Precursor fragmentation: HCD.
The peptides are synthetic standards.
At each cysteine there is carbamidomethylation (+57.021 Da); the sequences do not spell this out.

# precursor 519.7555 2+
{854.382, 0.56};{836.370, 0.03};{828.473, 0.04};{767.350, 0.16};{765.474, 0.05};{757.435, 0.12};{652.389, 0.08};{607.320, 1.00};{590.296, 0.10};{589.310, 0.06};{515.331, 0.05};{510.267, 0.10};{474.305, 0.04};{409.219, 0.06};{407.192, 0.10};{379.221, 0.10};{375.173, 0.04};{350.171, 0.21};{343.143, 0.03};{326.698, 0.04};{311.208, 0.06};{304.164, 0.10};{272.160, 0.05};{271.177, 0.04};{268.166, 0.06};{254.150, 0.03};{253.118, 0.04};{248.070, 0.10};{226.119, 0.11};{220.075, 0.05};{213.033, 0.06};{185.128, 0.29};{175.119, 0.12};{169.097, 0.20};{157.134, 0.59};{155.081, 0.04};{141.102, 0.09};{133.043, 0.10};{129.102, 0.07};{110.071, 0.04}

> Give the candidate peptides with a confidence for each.
ALSCPTSFR
Confidence: near certain
Also possible: -

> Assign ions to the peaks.
175.119,y1
409.219,y3
510.267,y4
607.320,y5
304.164,y5^2+
767.350,y6
854.382,y7
185.128,b2
272.160,b3
589.310,y5-18
590.296,y5-17
375.173,y6-18^2+
836.370,y7-18
254.150,b3-18
157.134,a2
220.075,int. SC-28
248.070,int. SC
133.043,immonium C(cam)

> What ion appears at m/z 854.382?
The peak at m/z 854.382 is y7: the last 7 residues (SCPTSFR), charge 1+.